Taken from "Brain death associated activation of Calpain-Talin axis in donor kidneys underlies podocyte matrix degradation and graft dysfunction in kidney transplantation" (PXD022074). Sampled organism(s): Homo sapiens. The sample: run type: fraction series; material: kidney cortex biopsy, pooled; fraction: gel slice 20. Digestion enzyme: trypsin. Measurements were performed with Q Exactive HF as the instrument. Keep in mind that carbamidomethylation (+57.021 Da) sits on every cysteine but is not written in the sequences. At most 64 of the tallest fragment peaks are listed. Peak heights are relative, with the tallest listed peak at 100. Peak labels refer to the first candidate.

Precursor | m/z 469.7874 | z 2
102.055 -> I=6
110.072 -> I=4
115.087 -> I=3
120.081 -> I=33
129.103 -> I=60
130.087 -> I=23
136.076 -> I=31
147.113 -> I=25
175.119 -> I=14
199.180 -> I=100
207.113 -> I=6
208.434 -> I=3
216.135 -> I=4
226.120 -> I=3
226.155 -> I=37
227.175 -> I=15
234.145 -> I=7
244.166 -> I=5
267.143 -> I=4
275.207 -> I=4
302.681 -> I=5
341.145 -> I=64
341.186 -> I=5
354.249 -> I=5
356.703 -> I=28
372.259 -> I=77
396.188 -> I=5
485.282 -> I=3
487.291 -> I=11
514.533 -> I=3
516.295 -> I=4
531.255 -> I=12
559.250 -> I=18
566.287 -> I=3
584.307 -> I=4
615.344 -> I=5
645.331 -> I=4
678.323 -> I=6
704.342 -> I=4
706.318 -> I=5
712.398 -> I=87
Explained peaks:
| m/z | ion |
|---|---|
| 129.103 | y1-H2O |
| 130.087 | y1-NH3 |
| 147.113 | y1 |
| 199.180 | a2 |
| 226.120 | int. PQ |
| 226.155 | int. PK |
| 227.175 | b2 |
| 275.207 | y2 |
| 341.145 | int. PQD |
| 354.249 | y3-H2O |
| 356.703 | y6(2+) |
| 372.259 | y3 |
| 487.291 | y4 |
| 615.344 | y5 |
| 712.398 | y6 |
Rank 1: LLPQDPKK
Estimated probability: 0.99
Modifications: none; Molecular formula: C43H75N11O12; Precursor error: +0.6 ppm; Explained intensity: 73%; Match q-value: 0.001; Protein match: Maleylacetoacetate isomerase (GSTZ1, O43708); Position in protein: 88-95; Protein's organism: Homo sapiens